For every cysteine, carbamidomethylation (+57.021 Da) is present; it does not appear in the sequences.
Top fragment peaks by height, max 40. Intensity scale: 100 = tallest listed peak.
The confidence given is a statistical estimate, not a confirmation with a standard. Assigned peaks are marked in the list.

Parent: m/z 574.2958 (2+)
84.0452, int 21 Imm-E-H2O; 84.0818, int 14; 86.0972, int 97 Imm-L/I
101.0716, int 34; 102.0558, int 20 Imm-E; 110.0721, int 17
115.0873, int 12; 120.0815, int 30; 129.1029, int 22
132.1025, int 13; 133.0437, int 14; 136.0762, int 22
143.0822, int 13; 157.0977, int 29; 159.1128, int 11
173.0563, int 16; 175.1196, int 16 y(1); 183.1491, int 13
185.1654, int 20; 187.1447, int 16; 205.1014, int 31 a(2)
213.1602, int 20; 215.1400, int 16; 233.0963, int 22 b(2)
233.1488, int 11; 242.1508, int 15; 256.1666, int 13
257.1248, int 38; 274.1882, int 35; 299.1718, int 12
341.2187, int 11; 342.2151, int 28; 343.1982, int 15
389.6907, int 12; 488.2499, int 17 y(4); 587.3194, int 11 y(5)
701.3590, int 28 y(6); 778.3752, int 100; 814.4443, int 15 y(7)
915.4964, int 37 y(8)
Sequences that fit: {"TMTLNVESPR": "99%"}
Modifications: none
Molecular formula: C47H82N14O17S
Theoretical neutral mass: 1146.5703 Da
Mass error: +5.9 ppm
Share of listed intensity explained: 34%
Backbone bonds with an ion: 6 of 9
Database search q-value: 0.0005
Observed mass: 1146.577 Da
Termini: one end was not made by the enzyme

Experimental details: Sampled organism(s): Nematostella vectensis. Proteins were subjected to digestion with trypsin. Fragment spectra were generated by HCD and measured on Q Exactive.